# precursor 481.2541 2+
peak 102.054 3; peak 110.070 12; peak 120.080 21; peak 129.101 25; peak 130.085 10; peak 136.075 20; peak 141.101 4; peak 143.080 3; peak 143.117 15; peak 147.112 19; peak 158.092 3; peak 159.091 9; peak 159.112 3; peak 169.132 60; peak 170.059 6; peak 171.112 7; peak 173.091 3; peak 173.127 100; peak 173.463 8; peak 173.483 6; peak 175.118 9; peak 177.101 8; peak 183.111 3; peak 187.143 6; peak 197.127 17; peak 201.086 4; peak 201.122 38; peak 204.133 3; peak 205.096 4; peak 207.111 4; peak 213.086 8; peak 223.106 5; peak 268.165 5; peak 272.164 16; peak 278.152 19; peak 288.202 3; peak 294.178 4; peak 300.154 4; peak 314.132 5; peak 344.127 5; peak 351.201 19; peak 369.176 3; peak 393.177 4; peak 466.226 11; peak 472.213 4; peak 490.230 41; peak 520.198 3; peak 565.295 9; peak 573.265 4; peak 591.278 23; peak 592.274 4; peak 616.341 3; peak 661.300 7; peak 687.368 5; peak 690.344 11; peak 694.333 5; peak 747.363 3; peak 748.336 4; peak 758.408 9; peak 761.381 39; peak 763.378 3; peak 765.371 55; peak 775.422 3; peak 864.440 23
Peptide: SLAVTPDMK
Confidence: 99%
Not ruled out: none
Chemical formula: C41H72N10O14S | Monoisotopic mass: 960.4950 Da | Intensity explained: 47% | Cleavages seen: 7 of 8 | Order not fixed by the main ion series: S1-L2
Annotated peaks:
peak 102.054 3 (n/a); peak 110.070 12 (n/a); peak 120.080 21 (n/a); peak 129.101 25 (y1-H2O); peak 130.085 10 (y1-NH3); peak 136.075 20 (n/a); peak 141.101 4 (n/a); peak 143.080 3 (n/a); peak 143.117 15 (int(AV-CO)); peak 147.112 19 (y1); peak 158.092 3 (n/a); peak 159.091 9 (n/a); peak 159.112 3 (n/a); peak 169.132 60 (n/a); peak 170.059 6 (n/a); peak 171.112 7 (int(AV)); peak 173.091 3 (n/a); peak 173.127 100 (a2); peak 173.463 8 (n/a); peak 173.483 6 (n/a); peak 175.118 9 (n/a); peak 177.101 8 (n/a); peak 183.111 3 (b2-H2O); peak 187.143 6 (n/a); peak 197.127 17 (n/a); peak 201.086 4 (n/a); peak 201.122 38 (b2); peak 204.133 3 (n/a); peak 205.096 4 (n/a); peak 207.111 4 (n/a); peak 213.086 8 (int(PD)); peak 223.106 5 (n/a); peak 268.165 5 (n/a); peak 272.164 16 (n/a); peak 278.152 19 (y2); peak 288.202 3 (n/a); peak 294.178 4 (n/a); peak 300.154 4 (n/a); peak 314.132 5 (int(TPD)); peak 344.127 5 (int(PDM)); peak 351.201 19 (n/a); peak 369.176 3 (n/a); peak 393.177 4 (y3); peak 466.226 11 (n/a); peak 472.213 4 (n/a); peak 490.230 41 (y4); peak 520.198 3 (n/a); peak 565.295 9 (n/a); peak 573.265 4 (y5-H2O); peak 591.278 23 (y5); peak 592.274 4 (n/a); peak 616.341 3 (n/a); peak 661.300 7 (n/a); peak 687.368 5 (n/a); peak 690.344 11 (y6); peak 694.333 5 (n/a); peak 747.363 3 (n/a); peak 748.336 4 (n/a); peak 758.408 9 (n/a); peak 761.381 39 (y7); peak 763.378 3 (n/a); peak 765.371 55 (n/a); peak 775.422 3 (n/a); peak 864.440 23 (n/a)

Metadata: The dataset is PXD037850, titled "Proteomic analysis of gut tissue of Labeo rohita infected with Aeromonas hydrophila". Taxonomy: Labeo rohita. Conditions of this sample: material: intestine tissue; treatment: vehicle (PBS injection); time: 48 hours post infection. The sample was digested using trypsin. Acquisition: HCD on Orbitrap Fusion.